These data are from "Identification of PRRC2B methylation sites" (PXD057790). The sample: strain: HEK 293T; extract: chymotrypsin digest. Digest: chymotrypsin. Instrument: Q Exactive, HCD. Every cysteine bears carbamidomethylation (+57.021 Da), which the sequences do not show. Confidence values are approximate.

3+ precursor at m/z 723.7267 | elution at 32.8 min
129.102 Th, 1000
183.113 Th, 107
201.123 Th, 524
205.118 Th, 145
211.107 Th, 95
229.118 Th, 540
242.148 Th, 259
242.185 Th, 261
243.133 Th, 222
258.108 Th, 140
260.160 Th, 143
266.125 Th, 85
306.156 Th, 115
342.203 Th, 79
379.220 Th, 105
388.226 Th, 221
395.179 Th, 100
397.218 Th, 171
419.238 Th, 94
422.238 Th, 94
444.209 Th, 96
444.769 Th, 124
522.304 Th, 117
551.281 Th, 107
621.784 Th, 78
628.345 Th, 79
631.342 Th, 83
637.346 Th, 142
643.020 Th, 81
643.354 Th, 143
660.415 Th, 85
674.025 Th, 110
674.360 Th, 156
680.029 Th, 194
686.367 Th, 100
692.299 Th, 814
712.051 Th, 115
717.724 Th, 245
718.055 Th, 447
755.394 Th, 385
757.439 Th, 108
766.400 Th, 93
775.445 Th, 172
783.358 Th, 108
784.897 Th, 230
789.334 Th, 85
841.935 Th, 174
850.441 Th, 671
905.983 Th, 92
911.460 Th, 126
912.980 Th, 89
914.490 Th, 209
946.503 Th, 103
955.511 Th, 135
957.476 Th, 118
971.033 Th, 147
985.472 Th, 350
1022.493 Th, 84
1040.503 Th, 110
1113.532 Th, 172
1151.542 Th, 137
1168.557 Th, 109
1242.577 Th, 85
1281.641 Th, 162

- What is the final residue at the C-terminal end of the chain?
  L/I, leucine or isoleucine.

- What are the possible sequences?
  EVIKPAHILQEKEEQHQL 99%

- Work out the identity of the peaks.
  a2 201.123, b2-H2O 211.107, b2 229.118, y2-H2O 242.148, internal IK 242.185, y2-NH3 243.133, internal QE 258.108, y2 260.160, internal QH 266.125, internal PAH 306.156, b3 342.203, b7-H2O++ 379.220, b7++ 388.226, y3 397.218, internal PAHI 419.238, b8++ 444.769, prec-H2O+++ 717.724, prec-NH3+++ 718.055, b7-H2O 757.439, y12++ 766.400, b7 775.445, y6 783.358, y14-NH3++ 841.935, y14++ 850.441, y15-NH3++ 905.983, y7 911.460, y15++ 914.490, b16-H2O++ 946.503, b16++ 955.511, y16++ 971.033, y8-H2O 1022.493, y8 1040.503, y9-NH3 1151.542, y9 1168.557, y10 1281.641

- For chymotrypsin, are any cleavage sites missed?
  Cleavage was missed after L9, for a total of 1.

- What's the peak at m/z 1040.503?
  Ion: y8. m/z: 1040.503. Corresponds to the last 8 residues (EKEEQHQL), charge 1+.